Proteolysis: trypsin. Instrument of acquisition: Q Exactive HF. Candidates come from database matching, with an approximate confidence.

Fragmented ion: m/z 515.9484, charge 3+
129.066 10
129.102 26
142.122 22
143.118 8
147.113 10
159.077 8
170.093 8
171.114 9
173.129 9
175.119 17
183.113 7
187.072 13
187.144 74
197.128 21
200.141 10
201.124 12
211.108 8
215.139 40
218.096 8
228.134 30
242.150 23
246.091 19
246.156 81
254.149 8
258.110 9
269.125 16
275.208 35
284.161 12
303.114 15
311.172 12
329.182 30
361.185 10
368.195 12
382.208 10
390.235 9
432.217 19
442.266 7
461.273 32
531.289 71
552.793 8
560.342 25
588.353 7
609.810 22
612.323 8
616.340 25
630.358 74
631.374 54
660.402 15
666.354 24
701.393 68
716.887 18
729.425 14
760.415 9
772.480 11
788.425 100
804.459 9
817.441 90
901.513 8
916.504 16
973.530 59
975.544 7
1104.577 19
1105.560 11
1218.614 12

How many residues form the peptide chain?
15 residues long.

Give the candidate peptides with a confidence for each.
{"ITLNMGVGEAVADKK": "99%"}

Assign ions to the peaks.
{"129.102": "y1-H2O", "147.113": "y1", "187.144": "a2", "197.128": "b2-H2O", "215.139": "b2", "258.110": "int GEA", "275.208": "y2", "303.114": "int NMG", "390.235": "y3", "442.266": "b4", "461.273": "y4", "552.793": "y11++", "560.342": "y5", "609.810": "y12++", "612.323": "b6-H2O", "631.374": "y6", "666.354": "y13++", "760.415": "y7", "817.441": "y8", "916.504": "y9", "973.530": "y10", "1104.577": "y11", "1218.614": "y12"}
Another precursor seems to contribute: GALSAVVADAR (2+), giving b2 129.066, y1 175.119, b3 242.150, y2 246.156, b4 329.182, y3 361.185, y4 432.217, y5 531.289, y6 630.358, y7 701.393, y8 788.425, y9 901.513